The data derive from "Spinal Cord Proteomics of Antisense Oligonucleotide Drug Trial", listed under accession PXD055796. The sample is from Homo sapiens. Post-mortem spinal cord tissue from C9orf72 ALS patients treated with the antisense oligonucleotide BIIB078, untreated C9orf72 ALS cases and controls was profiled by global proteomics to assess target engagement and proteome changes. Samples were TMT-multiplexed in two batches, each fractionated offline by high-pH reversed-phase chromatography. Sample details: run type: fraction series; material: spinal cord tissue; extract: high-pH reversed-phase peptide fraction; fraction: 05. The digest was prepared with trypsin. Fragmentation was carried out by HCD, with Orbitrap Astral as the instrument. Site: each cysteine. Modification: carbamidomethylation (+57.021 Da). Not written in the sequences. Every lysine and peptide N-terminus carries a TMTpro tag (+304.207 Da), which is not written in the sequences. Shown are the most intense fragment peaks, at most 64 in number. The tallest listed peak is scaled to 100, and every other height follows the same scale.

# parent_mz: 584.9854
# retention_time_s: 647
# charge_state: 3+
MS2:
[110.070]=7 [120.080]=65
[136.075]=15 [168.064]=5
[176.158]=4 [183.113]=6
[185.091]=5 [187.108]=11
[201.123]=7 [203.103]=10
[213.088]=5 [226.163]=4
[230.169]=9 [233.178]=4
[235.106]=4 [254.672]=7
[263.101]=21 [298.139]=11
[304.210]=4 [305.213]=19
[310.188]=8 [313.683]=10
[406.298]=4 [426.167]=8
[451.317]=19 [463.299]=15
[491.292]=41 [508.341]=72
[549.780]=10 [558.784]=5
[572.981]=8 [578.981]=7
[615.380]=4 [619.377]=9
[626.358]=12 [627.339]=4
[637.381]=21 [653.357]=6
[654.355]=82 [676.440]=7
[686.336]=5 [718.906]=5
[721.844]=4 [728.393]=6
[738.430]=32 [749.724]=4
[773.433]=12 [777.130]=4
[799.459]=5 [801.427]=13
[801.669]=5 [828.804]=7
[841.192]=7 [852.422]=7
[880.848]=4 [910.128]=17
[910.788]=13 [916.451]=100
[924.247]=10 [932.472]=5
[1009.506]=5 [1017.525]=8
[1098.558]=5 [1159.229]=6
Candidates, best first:
- WYFDVTEGK	very strong
Mods: only the fixed ones
Calculated monoisotopic mass: 1751.9380 Da
Mass error: -2.0 ppm
Intensity explained: 70%
Protein: Amyloid-beta precursor protein (APP, P05067)
Organism: Homo sapiens
Observed mass: 1751.934 Da
Stretches of unproven order: none
Peak labels: 120.080 -> immonium F, 136.075 -> immonium Y, 183.113 -> int(VT-H2O), 201.123 -> int(VT), 226.163 -> y(1)++, 235.106 -> int(FD-CO), 254.672 -> y(2)++, 263.101 -> int(FD), 305.213 -> intact tag, 310.188 -> y(3)-H2O++, 426.167 -> int(YFD), 451.317 -> y(1)+, 463.299 -> a(1)+, 491.292 -> b(1)+, 508.341 -> y(2)+, 578.981 -> parent-H2O+++, 619.377 -> y(3)-H2O+, 626.358 -> a(2)+, 637.381 -> y(3)+, 654.355 -> b(2)+, 738.430 -> y(4)+, 773.433 -> a(3)+, 801.427 -> b(3)+, 916.451 -> b(4)+, 1098.558 -> b(6)-H2O+